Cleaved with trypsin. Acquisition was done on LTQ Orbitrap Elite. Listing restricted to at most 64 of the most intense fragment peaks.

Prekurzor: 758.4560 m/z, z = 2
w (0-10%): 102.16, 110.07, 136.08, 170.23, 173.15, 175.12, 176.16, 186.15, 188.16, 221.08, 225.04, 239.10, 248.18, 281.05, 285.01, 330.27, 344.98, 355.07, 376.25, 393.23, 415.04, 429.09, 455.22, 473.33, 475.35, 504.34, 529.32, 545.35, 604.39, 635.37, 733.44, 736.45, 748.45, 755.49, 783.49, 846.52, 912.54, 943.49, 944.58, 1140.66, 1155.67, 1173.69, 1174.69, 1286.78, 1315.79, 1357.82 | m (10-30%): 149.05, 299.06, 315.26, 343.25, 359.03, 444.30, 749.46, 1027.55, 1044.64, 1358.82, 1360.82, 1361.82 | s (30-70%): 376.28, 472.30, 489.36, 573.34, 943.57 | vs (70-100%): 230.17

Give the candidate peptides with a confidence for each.
[+229.1629]-LETPLEDIK[+229.1629]
Chance of being right: 99%

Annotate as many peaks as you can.
230.17: whole tag
315.26: a1+
343.25: b1+
376.28: y1+
444.30: a2+
455.22: internal PLED
472.30: b2+
489.36: y2+
545.35: a3+
573.34: b3+
943.57: y6+
1027.55: b7+

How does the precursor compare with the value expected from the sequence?
Error in ppm: +0.9 (calculated m/z 758.4554).